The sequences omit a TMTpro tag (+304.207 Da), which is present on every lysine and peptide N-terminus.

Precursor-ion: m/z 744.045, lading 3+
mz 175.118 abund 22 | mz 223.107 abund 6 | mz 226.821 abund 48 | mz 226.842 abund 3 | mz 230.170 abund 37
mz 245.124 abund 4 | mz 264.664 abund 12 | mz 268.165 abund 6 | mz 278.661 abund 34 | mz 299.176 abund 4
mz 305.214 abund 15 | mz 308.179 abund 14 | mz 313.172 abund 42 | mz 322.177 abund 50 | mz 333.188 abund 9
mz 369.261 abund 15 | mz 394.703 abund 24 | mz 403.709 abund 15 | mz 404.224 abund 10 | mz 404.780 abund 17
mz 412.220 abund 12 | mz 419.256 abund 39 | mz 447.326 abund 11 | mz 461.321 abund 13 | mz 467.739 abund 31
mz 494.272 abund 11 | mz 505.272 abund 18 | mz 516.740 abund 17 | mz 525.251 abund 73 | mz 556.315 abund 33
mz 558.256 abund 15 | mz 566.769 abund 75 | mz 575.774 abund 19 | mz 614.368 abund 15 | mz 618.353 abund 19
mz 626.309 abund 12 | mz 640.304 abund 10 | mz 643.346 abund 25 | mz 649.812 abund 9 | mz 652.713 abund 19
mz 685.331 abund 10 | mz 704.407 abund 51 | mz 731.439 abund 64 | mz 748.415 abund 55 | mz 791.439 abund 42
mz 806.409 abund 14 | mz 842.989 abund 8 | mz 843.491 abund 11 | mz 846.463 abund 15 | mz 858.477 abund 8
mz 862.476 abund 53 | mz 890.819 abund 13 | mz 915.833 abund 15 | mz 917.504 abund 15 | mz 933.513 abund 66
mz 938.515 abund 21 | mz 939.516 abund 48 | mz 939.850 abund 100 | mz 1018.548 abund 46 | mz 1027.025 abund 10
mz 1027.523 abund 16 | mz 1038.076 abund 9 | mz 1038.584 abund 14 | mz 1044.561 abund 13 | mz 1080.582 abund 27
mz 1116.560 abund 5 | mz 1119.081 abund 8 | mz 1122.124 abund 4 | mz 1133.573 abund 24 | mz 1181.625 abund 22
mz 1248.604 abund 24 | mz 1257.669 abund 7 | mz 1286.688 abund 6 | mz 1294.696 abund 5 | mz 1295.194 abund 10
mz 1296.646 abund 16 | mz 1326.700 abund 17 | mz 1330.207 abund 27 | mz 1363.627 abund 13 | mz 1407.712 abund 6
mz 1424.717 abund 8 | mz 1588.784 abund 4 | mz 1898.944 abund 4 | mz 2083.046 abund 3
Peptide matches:
1. NHSYQDTFAASPLGVYR, probability 99%
Bond coverage: 13 of 16
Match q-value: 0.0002
Source protein: Uncharacterized protein (Bd2072, Q6MLE0)
Order not shown by the fragments: P12-L13, G14-Y16
Ions assigned:
| m/z | ion |
|---|---|
| 175.118 | y1 |
| 268.165 | int. PLG |
| 278.661 | b2(2+) |
| 305.214 | intact tag |
| 313.172 | b3-H2O(2+) |
| 322.177 | b3(2+) |
| 394.703 | b4-H2O(2+) |
| 403.709 | b4(2+) |
| 419.256 | b1 |
| 467.739 | b5(2+) |
| 494.272 | y4 |
| 516.740 | b6-NH3(2+) |
| 525.251 | b6(2+) |
| 556.315 | b2 |
| 566.769 | b7-H2O(2+) |
| 575.774 | b7(2+) |
| 640.304 | b8-H2O(2+) |
| 643.346 | b3 |
| 704.407 | y6 |
| 791.439 | y7 |
| 806.409 | b4 |
| 862.476 | y8 |
| 933.513 | y9 |
| 1080.582 | y10 |
| 1181.625 | y11 |
| 1296.646 | y12 |
| 1424.717 | y13 |

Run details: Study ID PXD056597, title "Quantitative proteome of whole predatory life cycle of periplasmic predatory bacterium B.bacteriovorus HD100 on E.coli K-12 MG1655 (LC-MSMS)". The sample derives from Bdellovibrio bacteriovorus HD100. Experimental condition: strain: HD100 and K-12 MG1655; material: cell pellet; genotype: wild type; medium: Ca/HEPES buffer. Proteins were proteolysed with trypsin. The spectra were recorded on Orbitrap Fusion Lumos.